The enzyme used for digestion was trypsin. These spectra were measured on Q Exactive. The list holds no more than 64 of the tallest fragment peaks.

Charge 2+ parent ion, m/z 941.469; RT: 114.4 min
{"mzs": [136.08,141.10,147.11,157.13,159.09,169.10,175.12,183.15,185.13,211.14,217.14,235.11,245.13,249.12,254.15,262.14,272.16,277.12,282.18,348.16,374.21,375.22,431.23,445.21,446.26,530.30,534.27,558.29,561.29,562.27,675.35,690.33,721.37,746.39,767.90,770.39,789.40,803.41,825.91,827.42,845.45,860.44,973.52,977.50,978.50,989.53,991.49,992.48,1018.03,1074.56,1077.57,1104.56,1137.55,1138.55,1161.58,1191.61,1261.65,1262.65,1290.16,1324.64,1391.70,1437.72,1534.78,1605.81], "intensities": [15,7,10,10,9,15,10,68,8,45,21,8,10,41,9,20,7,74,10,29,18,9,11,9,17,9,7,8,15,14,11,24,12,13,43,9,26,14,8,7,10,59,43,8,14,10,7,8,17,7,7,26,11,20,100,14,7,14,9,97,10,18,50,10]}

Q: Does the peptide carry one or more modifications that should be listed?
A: No modifications to list.

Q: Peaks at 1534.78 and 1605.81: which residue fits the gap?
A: The gap equals 71.03 and corresponds to alanine (A), which has a residue mass of 71.04.

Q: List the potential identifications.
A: FEAPIYGMLAVEDAIDK (prob. 99%)

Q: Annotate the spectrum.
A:
y11	1161.58
y12	1324.64
b2	277.12
internal-PI-CO	183.15
y8	860.44
y14	1534.78
internal-PI	211.14
y14++	767.90
y9	973.52
a2	249.12
b3	348.16
y7	789.40
y10	1104.56
y6	690.33
internal-ML-CO	217.14
y2	262.14
y13	1437.72
internal-PIY	374.21
y4	446.26
imm Y	136.08
y5	561.29
internal-AP	169.10
y15++	803.41
internal-PIYGML	675.35
internal-PIYG	431.23
y1	147.11
internal-API	282.18
y15	1605.81
internal-ML	245.13
internal-LA-CO	157.13
y3	375.22
b4	445.21
a5	530.30
b5	558.29
internal-LA	185.13
internal-AP-CO	141.10

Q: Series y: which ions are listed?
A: y1, y2, y3, y4, y5, y6, y7, y8, y9, y10, y11, y12, y13, y14 and y15.

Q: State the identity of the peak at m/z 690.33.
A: m/z 690.33 is labelled y6, which refers to the last 6 residues (EDAIDK), charge 1+.

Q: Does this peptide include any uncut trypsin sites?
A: No, none.

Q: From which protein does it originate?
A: Efflux RND transporter permease subunit (F7D13_09720, A0ABX6EIV2, Methylocystis rosea), residues 861 to 877; the same sequence is also encoded elsewhere (other genes: 1).